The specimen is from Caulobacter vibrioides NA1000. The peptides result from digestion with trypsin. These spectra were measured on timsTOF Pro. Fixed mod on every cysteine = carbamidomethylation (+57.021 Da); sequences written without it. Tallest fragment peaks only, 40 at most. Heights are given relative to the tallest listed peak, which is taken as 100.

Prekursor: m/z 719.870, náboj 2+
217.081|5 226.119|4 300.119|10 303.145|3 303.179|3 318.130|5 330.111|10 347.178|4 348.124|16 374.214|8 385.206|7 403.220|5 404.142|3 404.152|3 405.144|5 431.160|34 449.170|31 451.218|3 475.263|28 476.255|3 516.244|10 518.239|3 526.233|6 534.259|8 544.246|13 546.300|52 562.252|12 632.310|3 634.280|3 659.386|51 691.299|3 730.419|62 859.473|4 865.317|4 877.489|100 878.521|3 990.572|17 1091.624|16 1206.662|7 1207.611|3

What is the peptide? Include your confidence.
MTDTIFALATAAGR (confident, 99%)

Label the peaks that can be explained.
internal-TD (217.08); internal-TDT-18 (300.12); y3 (303.18); internal-TDT (318.13); b3-18 (330.11); b3 (348.12); y4 (374.21); b4-18 (431.16); b4 (449.17); y5 (475.26); a5 (534.26); b5-18 (544.25); y6 (546.30); b5 (562.25); y7 (659.39); y8 (730.42); y9-18 (859.47); y9 (877.49); y10 (990.57); y11 (1091.62); y12 (1206.66); b12 (1207.61)

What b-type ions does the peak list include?
b3, b4, b5 and b12.

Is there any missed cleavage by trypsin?
There are none.